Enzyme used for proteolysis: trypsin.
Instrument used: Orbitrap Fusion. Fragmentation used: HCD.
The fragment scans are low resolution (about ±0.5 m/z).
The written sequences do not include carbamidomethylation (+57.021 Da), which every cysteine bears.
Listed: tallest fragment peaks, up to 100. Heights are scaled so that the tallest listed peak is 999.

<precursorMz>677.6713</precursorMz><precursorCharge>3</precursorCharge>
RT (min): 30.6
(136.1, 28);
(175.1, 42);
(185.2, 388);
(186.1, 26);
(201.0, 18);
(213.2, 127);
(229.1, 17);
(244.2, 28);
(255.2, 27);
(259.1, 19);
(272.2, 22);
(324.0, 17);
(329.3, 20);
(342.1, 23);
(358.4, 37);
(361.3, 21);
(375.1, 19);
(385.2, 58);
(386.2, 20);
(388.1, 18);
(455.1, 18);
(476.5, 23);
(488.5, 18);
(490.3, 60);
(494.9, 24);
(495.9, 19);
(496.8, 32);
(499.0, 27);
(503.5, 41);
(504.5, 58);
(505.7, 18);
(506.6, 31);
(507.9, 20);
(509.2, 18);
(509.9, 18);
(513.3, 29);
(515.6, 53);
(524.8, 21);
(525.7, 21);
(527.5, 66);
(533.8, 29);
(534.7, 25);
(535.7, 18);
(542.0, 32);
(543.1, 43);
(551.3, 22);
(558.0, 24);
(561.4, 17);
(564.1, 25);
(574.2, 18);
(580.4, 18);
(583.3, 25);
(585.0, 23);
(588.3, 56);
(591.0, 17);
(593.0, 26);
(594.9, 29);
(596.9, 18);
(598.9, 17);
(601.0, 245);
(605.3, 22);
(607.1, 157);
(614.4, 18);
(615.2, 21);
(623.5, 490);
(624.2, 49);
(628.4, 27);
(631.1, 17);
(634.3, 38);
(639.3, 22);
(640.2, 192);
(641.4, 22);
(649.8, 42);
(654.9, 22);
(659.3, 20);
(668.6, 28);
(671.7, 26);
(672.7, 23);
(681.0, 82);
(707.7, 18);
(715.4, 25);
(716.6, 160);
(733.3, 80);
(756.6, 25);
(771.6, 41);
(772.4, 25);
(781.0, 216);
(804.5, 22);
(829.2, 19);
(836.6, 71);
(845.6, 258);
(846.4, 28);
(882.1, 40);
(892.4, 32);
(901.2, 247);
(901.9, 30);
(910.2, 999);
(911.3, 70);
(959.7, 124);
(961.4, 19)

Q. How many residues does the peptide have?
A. 17 residues in total.

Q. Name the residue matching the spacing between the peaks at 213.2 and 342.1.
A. Gap: 128.9 | Match: glutamate (E) | Residue mass: 129.0

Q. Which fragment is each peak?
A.
175.1 y1
185.2 a2
213.2 b2
342.1 b3
361.3 y3
490.3 y4
605.3 y5
607.1 y15(3+)
623.5 y10(2+)
640.2 y16(3+)
681.0 y11(2+)
715.4 y6-H2O
716.6 y12(2+)
733.3 y6
781.0 y13(2+)
845.6 y14(2+)
901.2 y15-H2O(2+)
910.2 y15(2+)
959.7 y16(2+)

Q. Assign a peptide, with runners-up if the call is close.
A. LVEEEADKRLDQDEVSR (secure, 99%)

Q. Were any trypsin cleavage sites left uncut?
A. Cleavage was missed after K8 and R9, for a total of 2.